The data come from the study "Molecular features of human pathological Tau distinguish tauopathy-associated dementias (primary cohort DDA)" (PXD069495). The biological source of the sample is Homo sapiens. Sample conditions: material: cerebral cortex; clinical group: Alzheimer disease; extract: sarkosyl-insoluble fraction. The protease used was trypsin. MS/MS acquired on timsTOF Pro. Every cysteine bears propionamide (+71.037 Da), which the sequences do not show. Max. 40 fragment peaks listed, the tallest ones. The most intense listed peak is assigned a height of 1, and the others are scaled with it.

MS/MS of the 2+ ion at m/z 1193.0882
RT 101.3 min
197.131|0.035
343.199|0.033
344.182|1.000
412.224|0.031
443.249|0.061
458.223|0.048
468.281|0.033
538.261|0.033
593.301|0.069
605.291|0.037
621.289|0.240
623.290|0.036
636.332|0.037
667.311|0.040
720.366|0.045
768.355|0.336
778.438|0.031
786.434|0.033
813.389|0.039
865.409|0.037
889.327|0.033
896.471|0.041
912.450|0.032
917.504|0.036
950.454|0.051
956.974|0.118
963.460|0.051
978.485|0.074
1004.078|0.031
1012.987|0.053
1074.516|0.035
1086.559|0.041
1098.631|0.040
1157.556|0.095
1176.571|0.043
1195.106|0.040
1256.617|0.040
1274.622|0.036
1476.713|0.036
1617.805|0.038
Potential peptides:
1. AEVTGYFPLGTWYDLQTVPVE - high, 90%
Error: +1.8 ppm | Matched intensity: 58% | Bond coverage: 7 of 20 | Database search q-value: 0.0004 | Protein: Lysosomal alpha-glucosidase (GAA, P10253) | Protein positions: 761-781 | Peptide ends: one end was not made by the enzyme
Fragment assignments:
ion	m/z
internal LQT	343.199
y(3)	344.182
y(4)	443.249
b(5)	458.223
b(6)	621.289
b(7)	768.355
b(8)	865.409
b(9)	978.485
y(14)	1617.805